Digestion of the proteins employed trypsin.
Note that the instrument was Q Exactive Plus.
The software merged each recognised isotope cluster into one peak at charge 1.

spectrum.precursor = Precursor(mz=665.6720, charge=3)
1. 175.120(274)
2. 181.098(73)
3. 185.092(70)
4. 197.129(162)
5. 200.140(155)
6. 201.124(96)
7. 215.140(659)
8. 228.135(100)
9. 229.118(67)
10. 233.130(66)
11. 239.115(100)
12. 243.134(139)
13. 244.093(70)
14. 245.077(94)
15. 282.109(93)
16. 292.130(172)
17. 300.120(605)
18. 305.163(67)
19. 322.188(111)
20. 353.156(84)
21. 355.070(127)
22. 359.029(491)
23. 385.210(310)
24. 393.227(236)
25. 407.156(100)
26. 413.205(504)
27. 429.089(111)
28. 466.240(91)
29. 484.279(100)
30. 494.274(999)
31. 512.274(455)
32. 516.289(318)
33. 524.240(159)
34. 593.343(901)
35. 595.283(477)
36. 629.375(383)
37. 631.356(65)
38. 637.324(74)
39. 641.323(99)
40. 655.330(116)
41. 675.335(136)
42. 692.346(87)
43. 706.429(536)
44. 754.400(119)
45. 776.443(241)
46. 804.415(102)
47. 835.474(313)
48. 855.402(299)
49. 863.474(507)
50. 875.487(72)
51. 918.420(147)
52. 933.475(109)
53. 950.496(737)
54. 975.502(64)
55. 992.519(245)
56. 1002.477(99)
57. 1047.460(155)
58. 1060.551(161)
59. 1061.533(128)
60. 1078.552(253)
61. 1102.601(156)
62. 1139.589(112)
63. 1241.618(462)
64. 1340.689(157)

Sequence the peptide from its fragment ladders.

Precursor (3+) at m/z 665.6720: neutral mass 1993.994 Da.

y ladder (C-terminus first), start = water + proton (19.018):
y1 175.120: +156.102 = R
y2 322.188: +147.068 = F
y3 393.227: +71.039 = A
y4 494.274: +101.047 = T
y5 593.343: +99.069 = V
y6 706.429: +113.086 = L/I
y7 835.474: +129.045 = E
y8 950.496: +115.022 = D
y9 1078.552: +128.056 = Q
y10 1241.618: +163.066 = Y
y11 1340.689: +99.071 = V
The last y ion falls 654.31 short of MH+, which corresponds to residues left unassigned

Starting from a proton (1.007), the b series reads from the N-terminus:
b2 243.134: +242.127 = a mass that would fit E + L/I, or K + N
b? 655.330: +412.196 = residues left unassigned
b? 754.400: +99.070 = V

Sequence with mass gaps: {242.127}{412.196}VYQDELVTAFR. L is written for L/I.

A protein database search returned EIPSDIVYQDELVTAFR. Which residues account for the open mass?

The gap of 242.127 is EI, calculated 242.127.
The gap of 412.196 is PSDI, calculated 412.196.
Total: 1994.000 Da calculated, 1993.994 Da from the precursor.

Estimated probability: 0.99
Annotated peaks: 175.12 (y1), 322.19 (y2), 393.23 (y3), 494.27 (y4), 593.34 (y5), 706.43 (y6), 835.47 (y7), 950.50 (y8), 1078.55 (y9), 1241.62 (y10), 1340.69 (y11), 243.13 (b2), 655.33 (b6), 754.40 (b7), 305.16 (y2-NH3), 1060.55 (y9-H2O), 1061.53 (y9-NH3), 524.24 (b5-H2O), 637.32 (b6-H2O), 215.14 (a2), 185.09 (internal PS), 201.12 (internal VT), 229.12 (internal DI), 244.09 (internal QD), 245.08 (internal DE), 282.11 (internal PSD-H2O), 292.13 (internal YQ), 300.12 (internal PSD), 407.16 (internal YQD), 413.21 (internal IPSD), 512.27 (internal PSDIV), 675.34 (internal PSDIVY)